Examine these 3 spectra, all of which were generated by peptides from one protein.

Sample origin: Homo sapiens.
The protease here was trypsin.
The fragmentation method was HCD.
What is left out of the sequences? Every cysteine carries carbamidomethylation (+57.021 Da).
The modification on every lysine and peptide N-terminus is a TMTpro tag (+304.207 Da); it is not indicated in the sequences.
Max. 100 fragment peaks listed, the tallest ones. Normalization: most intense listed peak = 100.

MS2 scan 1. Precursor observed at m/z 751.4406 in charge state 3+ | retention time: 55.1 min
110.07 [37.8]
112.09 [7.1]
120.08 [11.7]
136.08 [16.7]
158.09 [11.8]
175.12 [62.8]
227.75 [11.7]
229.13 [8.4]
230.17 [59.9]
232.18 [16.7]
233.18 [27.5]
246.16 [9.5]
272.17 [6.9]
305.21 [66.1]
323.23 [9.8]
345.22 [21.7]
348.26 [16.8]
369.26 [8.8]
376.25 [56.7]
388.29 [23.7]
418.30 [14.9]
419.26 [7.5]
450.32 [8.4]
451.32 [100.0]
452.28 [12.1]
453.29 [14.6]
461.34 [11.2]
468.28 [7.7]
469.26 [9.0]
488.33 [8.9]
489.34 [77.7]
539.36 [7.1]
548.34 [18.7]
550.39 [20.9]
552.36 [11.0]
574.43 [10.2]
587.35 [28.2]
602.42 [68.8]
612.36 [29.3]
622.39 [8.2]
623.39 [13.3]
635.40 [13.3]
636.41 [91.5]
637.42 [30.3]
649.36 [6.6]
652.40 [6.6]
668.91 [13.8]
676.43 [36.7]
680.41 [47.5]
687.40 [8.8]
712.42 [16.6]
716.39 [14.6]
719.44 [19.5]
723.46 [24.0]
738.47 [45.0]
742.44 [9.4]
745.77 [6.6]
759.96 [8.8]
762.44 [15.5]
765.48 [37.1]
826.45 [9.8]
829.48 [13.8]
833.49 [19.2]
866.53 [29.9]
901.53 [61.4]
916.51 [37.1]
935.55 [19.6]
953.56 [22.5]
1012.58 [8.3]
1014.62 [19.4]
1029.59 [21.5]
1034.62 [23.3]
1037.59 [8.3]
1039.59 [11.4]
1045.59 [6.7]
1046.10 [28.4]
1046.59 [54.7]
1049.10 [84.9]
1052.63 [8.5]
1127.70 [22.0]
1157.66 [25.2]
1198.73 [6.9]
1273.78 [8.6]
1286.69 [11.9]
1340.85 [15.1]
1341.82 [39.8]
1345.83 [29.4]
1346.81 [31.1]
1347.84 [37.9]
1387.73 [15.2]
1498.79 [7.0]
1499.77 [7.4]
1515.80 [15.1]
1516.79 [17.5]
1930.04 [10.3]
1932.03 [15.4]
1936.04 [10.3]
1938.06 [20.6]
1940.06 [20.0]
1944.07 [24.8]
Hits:
  KQTEQLSLELEVAR (prob. 0.99)
Assigned peaks:
175.12 → y1+
246.16 → y2+
345.22 → y3+
587.35 → y5+
716.39 → y6+
829.48 → y7+
916.51 → y8+
1029.59 → y9+
1157.66 → y10+
1286.69 → y11+
1387.73 → y12+
1515.80 → y13+
369.26 → b1++
548.34 → b4++
612.36 → b5++
668.91 → b6++
712.42 → b7++
833.49 → b9++
1039.59 → b13++
158.09 → y1-NH3+
229.13 → y2-NH3+
1012.58 → y9-NH3+
1498.79 → y13-NH3+
759.96 → b8-H2O++
745.77 → precursor-NH3+++
112.09 → immonium R-NH3
305.21 → tag ion
1516.79 → y13+ iso1

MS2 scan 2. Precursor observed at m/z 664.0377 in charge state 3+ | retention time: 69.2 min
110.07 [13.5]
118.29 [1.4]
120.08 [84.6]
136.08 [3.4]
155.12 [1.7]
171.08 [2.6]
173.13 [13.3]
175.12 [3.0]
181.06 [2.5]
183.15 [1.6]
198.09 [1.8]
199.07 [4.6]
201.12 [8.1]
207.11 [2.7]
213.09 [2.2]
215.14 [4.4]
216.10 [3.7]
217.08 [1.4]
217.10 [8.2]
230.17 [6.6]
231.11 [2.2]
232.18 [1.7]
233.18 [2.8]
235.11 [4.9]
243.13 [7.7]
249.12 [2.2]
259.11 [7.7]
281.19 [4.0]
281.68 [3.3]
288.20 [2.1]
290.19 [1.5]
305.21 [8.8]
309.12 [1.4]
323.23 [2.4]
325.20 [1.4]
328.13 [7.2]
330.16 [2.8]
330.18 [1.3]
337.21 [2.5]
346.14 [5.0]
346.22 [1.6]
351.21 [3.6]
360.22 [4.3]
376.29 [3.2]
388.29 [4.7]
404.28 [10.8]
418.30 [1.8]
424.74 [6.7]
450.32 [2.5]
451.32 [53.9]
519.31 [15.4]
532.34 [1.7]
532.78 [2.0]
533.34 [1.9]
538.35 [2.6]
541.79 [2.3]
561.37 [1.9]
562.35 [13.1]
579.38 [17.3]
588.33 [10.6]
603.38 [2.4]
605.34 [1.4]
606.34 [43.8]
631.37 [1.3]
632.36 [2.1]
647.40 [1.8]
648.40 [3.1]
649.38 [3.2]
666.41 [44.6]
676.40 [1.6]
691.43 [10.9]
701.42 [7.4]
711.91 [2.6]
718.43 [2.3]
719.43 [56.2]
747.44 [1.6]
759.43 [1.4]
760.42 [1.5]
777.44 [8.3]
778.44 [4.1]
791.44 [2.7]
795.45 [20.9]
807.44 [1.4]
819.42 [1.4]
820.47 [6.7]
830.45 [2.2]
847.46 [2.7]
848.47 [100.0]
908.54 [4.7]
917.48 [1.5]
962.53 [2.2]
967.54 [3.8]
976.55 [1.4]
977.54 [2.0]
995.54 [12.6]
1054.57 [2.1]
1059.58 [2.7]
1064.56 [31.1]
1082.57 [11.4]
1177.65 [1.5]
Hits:
  VDSLEFSLESQK (prob. 0.99)
Assigned peaks:
451.32 → y1+
579.38 → y2+
290.19 → y2++
666.41 → y3+
795.45 → y4+
908.54 → y5+
404.28 → b1+
519.31 → b2+
606.34 → b3+
719.43 → b4+
848.47 → b5+
995.54 → b6+
1082.57 → b7+
561.37 → y2-H2O+
562.35 → y2-NH3+
281.68 → y2-NH3++
648.40 → y3-H2O+
649.38 → y3-NH3+
325.20 → y3-NH3++
777.44 → y4-H2O+
588.33 → b3-H2O+
701.42 → b4-H2O+
830.45 → b5-H2O+
1064.56 → b7-H2O+
1177.65 → b8-H2O+
376.29 → a1+
691.43 → a4+
820.47 → a5+
967.54 → a6+
1054.57 → a7+
173.13 → SL-CO internal
198.09 → SQ-H2O internal
199.07 → ES-H2O internal
201.12 → SL internal
207.11 → FS-CO internal
215.14 → LE-CO internal
216.10 → SQ internal
217.08 → ES internal
217.10 → FS-H2O internal
235.11 → FS internal
243.13 → LE internal
330.16 → SLE internal
120.08 → immonium F
305.21 → tag ion

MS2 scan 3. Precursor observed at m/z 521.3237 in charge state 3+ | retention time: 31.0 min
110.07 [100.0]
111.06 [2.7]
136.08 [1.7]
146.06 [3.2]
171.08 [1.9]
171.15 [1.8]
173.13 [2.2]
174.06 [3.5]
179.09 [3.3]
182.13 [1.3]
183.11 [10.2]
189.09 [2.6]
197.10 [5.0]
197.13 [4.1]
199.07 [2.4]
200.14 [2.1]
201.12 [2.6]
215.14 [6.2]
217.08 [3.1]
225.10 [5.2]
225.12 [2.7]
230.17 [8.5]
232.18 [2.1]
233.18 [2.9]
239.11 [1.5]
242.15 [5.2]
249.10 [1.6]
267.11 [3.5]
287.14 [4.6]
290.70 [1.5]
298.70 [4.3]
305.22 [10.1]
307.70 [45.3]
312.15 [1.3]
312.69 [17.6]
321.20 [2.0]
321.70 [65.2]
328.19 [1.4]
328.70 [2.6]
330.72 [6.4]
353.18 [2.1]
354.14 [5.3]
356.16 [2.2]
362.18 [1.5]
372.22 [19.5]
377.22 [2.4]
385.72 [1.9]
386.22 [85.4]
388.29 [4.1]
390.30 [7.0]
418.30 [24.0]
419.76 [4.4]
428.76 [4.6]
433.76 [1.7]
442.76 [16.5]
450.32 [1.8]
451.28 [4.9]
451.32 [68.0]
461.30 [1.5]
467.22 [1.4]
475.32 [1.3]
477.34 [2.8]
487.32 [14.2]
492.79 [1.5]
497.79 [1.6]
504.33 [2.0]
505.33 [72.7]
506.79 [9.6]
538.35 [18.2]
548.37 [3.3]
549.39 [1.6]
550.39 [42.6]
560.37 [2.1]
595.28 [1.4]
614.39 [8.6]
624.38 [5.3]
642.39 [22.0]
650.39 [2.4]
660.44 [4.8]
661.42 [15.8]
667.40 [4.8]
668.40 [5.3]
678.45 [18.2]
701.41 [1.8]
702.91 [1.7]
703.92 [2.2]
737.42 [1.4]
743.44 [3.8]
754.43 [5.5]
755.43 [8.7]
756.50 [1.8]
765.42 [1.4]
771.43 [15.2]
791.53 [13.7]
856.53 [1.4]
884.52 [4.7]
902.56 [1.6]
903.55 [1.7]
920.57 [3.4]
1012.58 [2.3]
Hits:
  ISHELQVK (prob. 0.99)
Assigned peaks:
451.32 → y1+
550.39 → y2+
678.45 → y3+
791.53 → y4+
920.57 → y5+
418.30 → b1+
505.33 → b2+
642.39 → b3+
321.70 → b3++
771.43 → b4+
386.22 → b4++
884.52 → b5+
442.76 → b5++
1012.58 → b6+
506.79 → b6++
660.44 → y3-H2O+
661.42 → y3-NH3+
902.56 → y5-H2O+
903.55 → y5-NH3+
487.32 → b2-H2O+
624.38 → b3-H2O+
312.69 → b3-H2O++
377.22 → b4-H2O++
433.76 → b5-H2O++
497.79 → b6-H2O++
390.30 → a1+
477.34 → a2+
614.39 → a3+
743.44 → a4+
856.53 → a5+
197.10 → SH-CO internal
225.10 → SH internal
239.11 → HE-CO internal
242.15 → LQ internal
249.10 → HE-H2O internal
267.11 → HE internal
354.14 → SHE internal
467.22 → SHEL internal
110.07 → immonium H
305.22 → tag ion

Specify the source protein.
Centromere protein F (CENPF, P49454).